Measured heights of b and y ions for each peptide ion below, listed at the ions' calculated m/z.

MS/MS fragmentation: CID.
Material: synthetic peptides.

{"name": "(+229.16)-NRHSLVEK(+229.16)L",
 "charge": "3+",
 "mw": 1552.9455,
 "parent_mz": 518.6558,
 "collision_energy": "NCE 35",
 "mzs": [250.661, 319.190, 344.213, 359.239, 362.706, 419.248, 459.297, 468.782, 489.360, 500.314, 527.827, 533.304, 605.877, 618.402, 637.373, 717.471, 724.405, 830.555, 837.489, 917.587, 936.558, 1054.646, 1065.600],
 "intensities": [1667, 1333, 1333, 333, 2666, 3000, 2334, 3665, 8997, 6335, 1667, 8001, 667, 10000, 667, 8333, 333, 2666, 667, 2334, 667, 1333, 667],
 "annotation": ["b2^2+", "b3^2+", "b1", "y4^2+", "b4^2+", "b5^2+", "y6^2+", "b6^2+", "y2", "b2", "y7^2+", "b7^2+", "y8^2+", "y3", "b3", "y4", "b4", "y5", "b5", "y6", "b6", "y7", "b7"]}

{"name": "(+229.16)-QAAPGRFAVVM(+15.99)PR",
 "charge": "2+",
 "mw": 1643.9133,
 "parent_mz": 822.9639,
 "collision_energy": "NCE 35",
 "mzs": [272.172, 358.229, 429.266, 500.303, 518.276, 524.790, 564.330, 573.316, 608.835, 613.864, 617.344, 644.353, 654.377, 687.382, 688.381, 735.908, 810.478, 835.449, 957.547, 1028.584, 1127.652, 1145.625, 1216.662, 1226.721, 1287.699, 1373.756, 1470.809],
 "intensities": [2413, 5171, 4138, 10000, 690, 345, 1379, 1035, 690, 3794, 690, 5518, 1035, 5864, 1724, 3794, 2413, 1724, 690, 345, 2069, 1379, 690, 5864, 1379, 3447, 2069],
 "annotation": ["y2", "b1", "b2", "b3", "y4", "y9^2+", "b9^2+", "y10^2+", "y11^2+", "b10^2+", "y5", "y12^2+", "b5", "b11^2+", "y6", "b12^2+", "b6", "y7", "b7", "b8", "b9", "y10", "y11", "b10", "y12", "b11", "b12"]}

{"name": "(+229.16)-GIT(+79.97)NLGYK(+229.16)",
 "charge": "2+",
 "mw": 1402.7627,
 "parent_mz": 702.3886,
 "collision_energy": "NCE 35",
 "mzs": [287.192, 376.276, 400.276, 539.339, 581.290, 596.361, 695.333, 709.445, 808.417, 823.488, 865.438, 1004.502, 1028.502],
 "intensities": [500, 2200, 1100, 1100, 900, 4199, 200, 1300, 2100, 10000, 700, 300, 900],
 "annotation": ["b1", "y1", "b2", "y2", "b3", "y3", "b4", "y4", "b5", "y5", "b6", "y6", "b7"]}

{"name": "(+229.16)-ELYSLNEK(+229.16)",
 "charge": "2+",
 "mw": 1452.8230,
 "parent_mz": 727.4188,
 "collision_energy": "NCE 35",
 "mzs": [359.213, 376.276, 472.297, 505.318, 619.361, 635.360, 722.392, 732.445, 819.477, 835.476, 949.519, 982.541, 1078.562, 1095.625],
 "intensities": [8101, 6201, 7900, 2900, 5298, 9102, 600, 1600, 10000, 2600, 2100, 8901, 5098, 6602],
 "annotation": ["b1", "y1", "b2", "y2", "y3", "b3", "b4", "y4", "y5", "b5", "b6", "y6", "b7", "y7"]}

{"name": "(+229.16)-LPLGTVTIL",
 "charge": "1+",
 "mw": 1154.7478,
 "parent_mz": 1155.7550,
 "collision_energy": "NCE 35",
 "mzs": [343.254, 440.307, 553.391, 610.413, 711.460, 810.529, 813.508, 911.576, 1024.660],
 "intensities": [958, 425, 1170, 1064, 3618, 6382, 4788, 8618, 10000],
 "annotation": ["b1", "b2", "b3", "b4", "b5", "b6", "y8", "b7", "b8"]}

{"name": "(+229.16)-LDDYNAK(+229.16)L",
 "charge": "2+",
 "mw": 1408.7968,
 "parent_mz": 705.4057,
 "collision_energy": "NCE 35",
 "mzs": [343.254, 458.281, 476.769, 489.360, 560.397, 573.308, 639.858, 674.440, 736.371, 837.503, 850.414, 921.452, 952.530, 1067.557],
 "intensities": [800, 4199, 500, 1000, 900, 10000, 4399, 1000, 600, 9102, 800, 800, 3601, 2100],
 "annotation": ["b1", "b2", "y6^2+", "y2", "y3", "b3", "b7^2+", "y4", "b4", "y5", "b5", "b6", "y6", "y7"]}

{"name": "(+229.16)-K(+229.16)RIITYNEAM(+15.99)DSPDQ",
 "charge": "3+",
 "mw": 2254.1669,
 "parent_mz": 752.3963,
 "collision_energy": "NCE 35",
 "mzs": [262.103, 359.156, 446.188, 485.352, 617.408, 674.429, 708.250, 738.951, 774.469, 779.288, 847.987, 905.500, 908.330, 949.016, 1055.056],
 "intensities": [200, 1700, 700, 200, 400, 400, 100, 800, 1300, 100, 1700, 4600, 400, 10000, 2600],
 "annotation": ["y2", "y3", "y4", "b4^2+", "b6^2+", "b7^2+", "y6", "b8^2+", "b9^2+", "y7", "b10^2+", "b11^2+", "y8", "b12^2+", "b14^2+"]}

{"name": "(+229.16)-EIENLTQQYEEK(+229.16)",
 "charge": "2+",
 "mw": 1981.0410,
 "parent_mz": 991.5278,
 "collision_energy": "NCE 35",
 "mzs": [359.213, 376.276, 472.297, 505.318, 601.339, 634.361, 691.362, 715.382, 797.424, 812.425, 828.466, 925.483, 929.514, 1053.541, 1057.573, 1154.589, 1185.631, 1267.673, 1348.695, 1381.716, 1477.737, 1510.759, 1606.780, 1623.843],
 "intensities": [5000, 7856, 2142, 3572, 6431, 3572, 714, 7856, 7144, 714, 10000, 5000, 5000, 5000, 3572, 10000, 3572, 3572, 3572, 7856, 3572, 4285, 7856, 4285],
 "annotation": ["b1", "y1", "b2", "y2", "b3", "y3", "y9^2+", "b4", "y4", "y11^2+", "b5", "y5", "b6", "y6", "b7", "y7", "b8", "y8", "b9", "y9", "b10", "y10", "b11", "y11"]}

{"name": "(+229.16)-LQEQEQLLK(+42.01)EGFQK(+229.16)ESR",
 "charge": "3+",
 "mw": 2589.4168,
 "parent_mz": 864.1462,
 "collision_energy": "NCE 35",
 "mzs": [262.151, 343.254, 374.729, 391.194, 438.759, 471.313, 512.293, 540.804, 600.355, 605.325, 690.378, 691.398, 728.414, 746.920, 748.451, 755.919, 784.430, 803.462, 857.457, 867.491, 876.510, 921.994, 932.012, 985.515, 996.042, 1023.578, 1060.563, 1080.600, 1098.599, 1100.623, 1124.592, 1165.144, 1208.660, 1209.642, 1211.683, 1379.748, 1381.789, 1492.832, 1510.831, 1567.853, 1605.916, 1714.921, 1733.975, 1842.980, 1863.017],
 "intensities": [2100, 2400, 400, 500, 100, 3000, 700, 7598, 3999, 2000, 2900, 800, 3401, 2600, 1500, 200, 100, 2300, 1700, 400, 700, 100, 800, 4600, 3999, 1400, 2700, 4900, 4099, 3301, 4800, 10000, 7500, 8599, 5601, 2400, 1700, 1100, 1899, 100, 300, 200, 200, 200, 100],
 "annotation": ["y2", "b1", "y4^2+", "y3", "y5^2+", "b2", "y6^2+", "y7^2+", "b3", "y8^2+", "y9^2+", "b9^2+", "b4", "y10^2+", "y4", "b10^2+", "b11^2+", "y11^2+", "b5", "y12^2+", "y5", "b13^2+", "y13^2+", "b6", "y14^2+", "y6", "y15^2+", "y7", "b7", "b14^2+", "y16^2+", "b15^2+", "b16^2+", "y8", "b8", "y9", "b9", "y10", "b10", "b11", "y11", "b12", "y12", "b13", "y13"]}

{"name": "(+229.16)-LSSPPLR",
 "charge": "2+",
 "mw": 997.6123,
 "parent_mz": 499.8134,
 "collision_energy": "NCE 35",
 "mzs": [175.119, 285.174, 288.203, 343.254, 385.256, 430.286, 482.309, 517.318, 569.341, 614.371, 656.373, 711.424, 824.508],
 "intensities": [4199, 200, 200, 3999, 300, 2500, 3999, 10000, 1899, 600, 7598, 300, 7500],
 "annotation": ["y1", "y5^2+", "y2", "b1", "y3", "b2", "y4", "b3", "y5", "b4", "y6", "b5", "b6"]}